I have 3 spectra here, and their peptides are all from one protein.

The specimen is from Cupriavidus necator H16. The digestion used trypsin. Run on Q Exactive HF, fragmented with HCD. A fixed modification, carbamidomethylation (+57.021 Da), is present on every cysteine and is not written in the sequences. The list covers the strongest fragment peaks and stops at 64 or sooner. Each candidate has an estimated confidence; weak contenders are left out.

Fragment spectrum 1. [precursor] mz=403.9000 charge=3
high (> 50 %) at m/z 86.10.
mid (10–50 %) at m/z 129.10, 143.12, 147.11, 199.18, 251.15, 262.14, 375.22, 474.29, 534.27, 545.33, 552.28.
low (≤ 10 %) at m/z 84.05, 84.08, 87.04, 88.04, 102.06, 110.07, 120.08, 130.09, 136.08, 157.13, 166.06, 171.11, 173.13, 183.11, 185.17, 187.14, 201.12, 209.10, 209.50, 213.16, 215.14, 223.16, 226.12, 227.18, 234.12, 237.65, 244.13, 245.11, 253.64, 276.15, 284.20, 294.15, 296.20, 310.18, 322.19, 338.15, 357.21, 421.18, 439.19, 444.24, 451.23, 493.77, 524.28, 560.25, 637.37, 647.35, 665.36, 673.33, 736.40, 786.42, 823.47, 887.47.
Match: LHAETLAVLDK
P(correct): 99%
Competing matches: none
Ion assignments:
| m/z | ion |
|---|---|
| 84.05 | imm E-H2O |
| 84.08 | imm K-NH3 |
| 86.10 | imm L/I |
| 88.04 | imm D |
| 102.06 | imm E |
| 110.07 | imm H |
| 129.10 | y_1-H2O |
| 130.09 | y_1-NH3 |
| 143.12 | AV-CO internal |
| 147.11 | y_1 |
| 171.11 | AV internal |
| 185.17 | VL-CO internal |
| 187.14 | TL-CO internal |
| 209.10 | HA internal |
| 213.16 | VL internal |
| 215.14 | TL internal |
| 223.16 | a_2 |
| 226.12 | b_4 2+ |
| 237.65 | y_4 2+ |
| 244.13 | y_2-H2O |
| 245.11 | y_2-NH3 |
| 251.15 | b_2 |
| 262.14 | y_2 |
| 284.20 | LAV internal |
| 322.19 | b_3 |
| 338.15 | HAE internal |
| 357.21 | y_3-H2O |
| 375.22 | y_3 |
| 439.19 | HAET internal |
| 451.23 | b_4 |
| 474.29 | y_4 |
| 524.28 | a_5 |
| 534.27 | b_5-H2O |
| 545.33 | y_5 |
| 552.28 | b_5 |
| 637.37 | a_6 |
| 647.35 | b_6-H2O |
| 665.36 | b_6 |
| 736.40 | b_7 |

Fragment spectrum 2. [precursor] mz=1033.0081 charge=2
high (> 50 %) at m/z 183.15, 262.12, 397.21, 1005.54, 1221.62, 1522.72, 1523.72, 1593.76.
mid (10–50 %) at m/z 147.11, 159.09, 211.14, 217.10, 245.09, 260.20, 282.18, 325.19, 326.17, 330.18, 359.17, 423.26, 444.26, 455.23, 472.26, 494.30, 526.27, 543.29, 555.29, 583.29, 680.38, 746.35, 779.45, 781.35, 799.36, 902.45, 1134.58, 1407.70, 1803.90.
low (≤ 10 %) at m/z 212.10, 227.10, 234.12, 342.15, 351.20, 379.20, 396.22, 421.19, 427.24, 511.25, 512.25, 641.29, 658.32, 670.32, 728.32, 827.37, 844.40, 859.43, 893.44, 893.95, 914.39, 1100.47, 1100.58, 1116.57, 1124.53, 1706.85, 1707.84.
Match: FNPLADWSEPEVWAYLK
P(correct): 98%
Competing matches: none
Ion assignments:
| m/z | ion |
|---|---|
| 147.11 | y_1 |
| 159.09 | imm W |
| 183.15 | PL-CO internal |
| 211.14 | PL internal |
| 212.10 | NP internal |
| 227.10 | EP internal |
| 234.12 | a_2 |
| 245.09 | b_2-NH3 |
| 260.20 | y_2 |
| 262.12 | b_2 |
| 282.18 | PLA internal |
| 325.19 | NPL internal |
| 326.17 | PEV internal |
| 342.15 | b_3-NH3 |
| 359.17 | b_3 |
| 396.22 | NPLA internal |
| 397.21 | PLAD internal |
| 421.19 | WAY internal |
| 423.26 | y_3 |
| 444.26 | a_4 |
| 455.23 | b_4-NH3 |
| 472.26 | b_4 |
| 494.30 | y_4 |
| 512.25 | PEVW internal |
| 526.27 | b_5-NH3 |
| 543.29 | b_5 |
| 583.29 | PLADW internal |
| 641.29 | b_6-NH3 |
| 658.32 | b_6 |
| 670.32 | PLADWS internal |
| 680.38 | y_5 |
| 746.35 | PEVWAY internal |
| 779.45 | y_6 |
| 827.37 | b_7-NH3 |
| 844.40 | b_7 |
| 893.44 | y_15-H2O 2+ |
| 893.95 | y_15-H2O 2+ M+1 |
| 902.45 | y_15 2+ |
| 1005.54 | y_8 |
| 1116.57 | y_9-H2O |
| 1134.58 | y_9 |
| 1221.62 | y_10 |
| 1407.70 | y_11 |
| 1522.72 | y_12 |
| 1523.72 | y_12 M+1 |
| 1593.76 | y_13 |
| 1706.85 | y_14 |
| 1707.84 | y_14 M+1 |
| 1803.90 | y_15 |

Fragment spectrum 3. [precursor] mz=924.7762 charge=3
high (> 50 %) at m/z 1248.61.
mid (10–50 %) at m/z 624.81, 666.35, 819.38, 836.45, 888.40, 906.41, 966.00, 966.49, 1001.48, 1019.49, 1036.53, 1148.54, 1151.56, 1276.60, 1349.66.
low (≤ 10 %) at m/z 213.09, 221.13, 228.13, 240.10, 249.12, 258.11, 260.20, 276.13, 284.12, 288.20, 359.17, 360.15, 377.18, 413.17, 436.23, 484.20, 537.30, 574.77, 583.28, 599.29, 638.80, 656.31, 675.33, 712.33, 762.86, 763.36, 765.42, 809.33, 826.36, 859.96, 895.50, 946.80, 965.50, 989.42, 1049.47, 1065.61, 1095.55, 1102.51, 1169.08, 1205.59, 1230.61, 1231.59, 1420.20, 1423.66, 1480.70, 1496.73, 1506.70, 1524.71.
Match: VQAHYGYSIEQFTPDAEAVENYLK
P(correct): 99%
Competing matches: none
Ion assignments:
| m/z | ion |
|---|---|
| 213.09 | PD internal |
| 221.13 | FT-CO internal |
| 228.13 | b_2 |
| 240.10 | EQ-H2O internal |
| 249.12 | FT internal |
| 258.11 | EQ internal |
| 260.20 | y_2 |
| 276.13 | QF internal |
| 284.12 | PDA internal |
| 359.17 | QFT-H2O internal |
| 377.18 | QFT internal |
| 413.17 | PDAE internal |
| 436.23 | b_4 |
| 484.20 | PDAEA internal |
| 537.30 | y_4 |
| 574.77 | b_10 2+ |
| 599.29 | b_5 |
| 624.81 | y_11 2+ |
| 638.80 | b_11 2+ |
| 656.31 | b_6 |
| 666.35 | y_5 |
| 675.33 | y_12 2+ |
| 762.86 | b_13 2+ |
| 763.36 | b_13 2+ M+1 |
| 765.42 | y_6 |
| 819.38 | b_7 |
| 836.45 | y_7 |
| 888.40 | b_8-H2O |
| 906.41 | b_8 |
| 965.50 | y_8 |
| 1001.48 | b_9-H2O |
| 1019.49 | b_9 |
| 1036.53 | y_9 |
| 1148.54 | b_10 |
| 1151.56 | y_10 |
| 1230.61 | y_11-H2O |
| 1231.59 | y_11-NH3 |
| 1248.61 | y_11 |
| 1276.60 | b_11 |
| 1349.66 | y_12 |
| 1423.66 | b_12 |
| 1496.73 | y_13 |
| 1506.70 | b_13-H2O |
| 1524.71 | b_13 |

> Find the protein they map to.
Adenosine 5'-phosphosulfate reductase (cysH, Q0K7E8).

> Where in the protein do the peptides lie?
LHAETLAVLDK (96-106), VQAHYGYSIEQFTPDAEAVENYLK (107-130), FNPLADWSEPEVWAYLK (195-211).

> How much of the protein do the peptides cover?
They cover 52 of 267 residues (19%).